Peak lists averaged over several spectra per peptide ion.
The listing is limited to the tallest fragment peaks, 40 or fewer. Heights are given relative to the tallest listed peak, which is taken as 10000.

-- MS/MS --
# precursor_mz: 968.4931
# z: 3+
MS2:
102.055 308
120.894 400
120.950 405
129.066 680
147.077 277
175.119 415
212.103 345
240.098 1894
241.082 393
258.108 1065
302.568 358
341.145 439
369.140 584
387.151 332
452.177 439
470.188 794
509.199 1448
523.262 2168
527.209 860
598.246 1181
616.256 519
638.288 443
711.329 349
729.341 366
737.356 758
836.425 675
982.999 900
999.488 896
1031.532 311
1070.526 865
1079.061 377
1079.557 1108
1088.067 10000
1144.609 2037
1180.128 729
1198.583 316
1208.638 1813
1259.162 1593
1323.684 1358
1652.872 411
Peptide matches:
* EQETGALPIGRPIQNTQAYVVDAYNR (confidence 0.99)
Modified residues: none; Formula: C126H199N37O42; Calculated mass: 2902.4573 Da; Bond coverage: 15 of 25
Matched peaks:
ion	m/z
y19^2	1088.067
y4	523.262
y20^2	1144.609
b2-H2O	240.098
y22^2	1208.638
y23^2	1259.162
y24^2	1323.684
b6-H2O	598.246
y19-NH3^2	1079.557
b2	258.108
y17^2	982.999
y8	999.488
y9	1070.526
b5-H2O	527.209
b4-H2O	470.188
y6	737.356
y21^2	1180.128
internal-GA	129.066
y7	836.425
b3-H2O	369.140
b6	616.256
y5	638.288
y1	175.119
b2-NH3	241.082
y19-H2O^2	1079.061
b7	729.341
b7-H2O	711.329
b3	387.151
y10	1198.583
a1	102.055

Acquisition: This one is from Escherichia coli. MS/MS fragmentation: HCD.